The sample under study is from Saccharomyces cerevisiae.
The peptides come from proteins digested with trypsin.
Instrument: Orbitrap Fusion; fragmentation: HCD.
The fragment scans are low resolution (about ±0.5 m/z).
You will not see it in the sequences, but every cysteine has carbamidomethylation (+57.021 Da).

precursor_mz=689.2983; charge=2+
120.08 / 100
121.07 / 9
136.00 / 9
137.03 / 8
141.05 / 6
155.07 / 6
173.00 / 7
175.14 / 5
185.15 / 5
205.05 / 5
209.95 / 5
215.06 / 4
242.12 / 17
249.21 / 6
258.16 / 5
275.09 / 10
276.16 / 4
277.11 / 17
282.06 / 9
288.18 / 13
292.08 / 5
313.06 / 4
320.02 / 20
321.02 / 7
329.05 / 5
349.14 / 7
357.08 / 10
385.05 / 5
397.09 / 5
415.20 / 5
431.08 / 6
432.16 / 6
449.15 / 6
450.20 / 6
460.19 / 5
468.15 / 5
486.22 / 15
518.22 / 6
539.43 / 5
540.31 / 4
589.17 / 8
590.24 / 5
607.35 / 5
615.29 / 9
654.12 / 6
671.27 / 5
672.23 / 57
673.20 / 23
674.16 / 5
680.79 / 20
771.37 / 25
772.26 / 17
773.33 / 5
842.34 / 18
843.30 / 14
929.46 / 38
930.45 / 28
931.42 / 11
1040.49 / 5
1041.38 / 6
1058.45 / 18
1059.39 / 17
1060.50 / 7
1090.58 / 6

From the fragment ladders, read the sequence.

Precursor m/z = 689.2983, charge = 2+, neutral mass = 1376.582 Da.

Series: y; read from: C-terminus; start: water plus a proton (19.018):
y(n) 242.12: +223.10 = a gap, not read here
y(n) 357.08: +114.96 = D
y(n) 486.22: +129.14 = E
y(n) 615.29: +129.07 = E
y(n) 672.23: +56.94 = G
y(n) 771.37: +99.14 = V
y(n) 842.34: +70.97 = A
y(n) 929.46: +87.12 = S
y(n) 1058.45: +128.99 = E
MH+ minus the last y ion: 319.14 = possibly R + Y (order not shown)

b series from the N-terminal end, starting value H+ (1.007):
b2 173.00: +171.99 = possibly A + T, or D + G (order not shown)
b3 320.02: +147.02 = F
b4 449.15: +129.13 = E
b6 607.35: +158.20 = possibly A + S, or G + T (order not shown)

From these steps alone: [171.99 Da]FESAVGEED[223.10 Da].

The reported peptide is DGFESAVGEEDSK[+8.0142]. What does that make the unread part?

- DG: calculated 172.048, observed 171.99
- SK[+8.0142]: calculated 223.141, observed 223.10
Whole peptide: calculated 1376.582 Da, measured 1376.582.

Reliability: 0.99
Identified fragments: 120.08 [imm(F)] | 173.00 [b2] | 242.12 [y2] | 292.08 [a3] | 320.02 [b3] | 357.08 [y3] | 431.08 [b4-H2O] | 449.15 [b4] | 468.15 [y4-H2O] | 486.22 [y4] | 518.22 [b5-H2O] | 589.17 [b6-H2O] | 607.35 [b6] | 615.29 [y5] | 672.23 [y6] | 673.20 [y6 13C] | 771.37 [y7] | 772.26 [y7 13C] | 842.34 [y8] | 929.46 [y9] | 930.45 [y9 13C] | 1040.49 [y10-H2O] | 1041.38 [y10-NH3] | 1058.45 [y10]